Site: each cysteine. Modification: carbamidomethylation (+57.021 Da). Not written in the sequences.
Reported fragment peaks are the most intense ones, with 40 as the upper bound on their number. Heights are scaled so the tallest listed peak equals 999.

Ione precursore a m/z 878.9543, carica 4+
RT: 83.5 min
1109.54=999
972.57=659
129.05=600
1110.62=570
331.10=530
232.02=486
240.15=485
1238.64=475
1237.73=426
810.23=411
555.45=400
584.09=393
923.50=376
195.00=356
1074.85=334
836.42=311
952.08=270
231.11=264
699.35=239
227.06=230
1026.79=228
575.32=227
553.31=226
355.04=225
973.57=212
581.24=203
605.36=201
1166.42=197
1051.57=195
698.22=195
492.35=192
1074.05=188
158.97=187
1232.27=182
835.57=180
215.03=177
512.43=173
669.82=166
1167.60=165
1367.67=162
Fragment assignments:
y9: 1109.54
y8: 972.57
y9 M+1: 1110.62
b3: 331.10
b2: 232.02
y10: 1237.73
b8: 810.23
y9(2+): 555.45
b11(2+): 584.09
b9: 923.50
y16-18(2+): 952.08
a5: 553.31
y8 M+1: 973.57
b5: 581.24
y5: 605.36
b11: 1166.42
b10: 1051.57
y4: 492.35
y18(2+): 1074.05
y7: 835.57
b11 M+1: 1167.60
Ranked matches:
1) ACVIHGGDLKDLSPEQLDDVLKHHTEIVFAR | very likely
PTMs: only the fixed ones
Calculated mass: 3511.7882 Da
Precursor error: -0.0 ppm
Neutral mass: 3511.788 Da
Order taken from the database: A1-C2, I4-H5, G6-D8, L12-S13, P14-L21, T25-E26, V28-R31

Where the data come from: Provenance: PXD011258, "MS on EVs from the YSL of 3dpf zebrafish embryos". Derived from Danio rerio. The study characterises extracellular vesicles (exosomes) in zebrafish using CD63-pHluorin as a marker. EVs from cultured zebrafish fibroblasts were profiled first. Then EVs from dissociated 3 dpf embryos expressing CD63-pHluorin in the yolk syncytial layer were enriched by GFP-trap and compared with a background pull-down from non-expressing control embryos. Proteins were subjected to digestion with trypsin. Peptides were fragmented with HCD and the spectra were recorded on LTQ Orbitrap. Fragment m/z values are accurate only to about 0.5.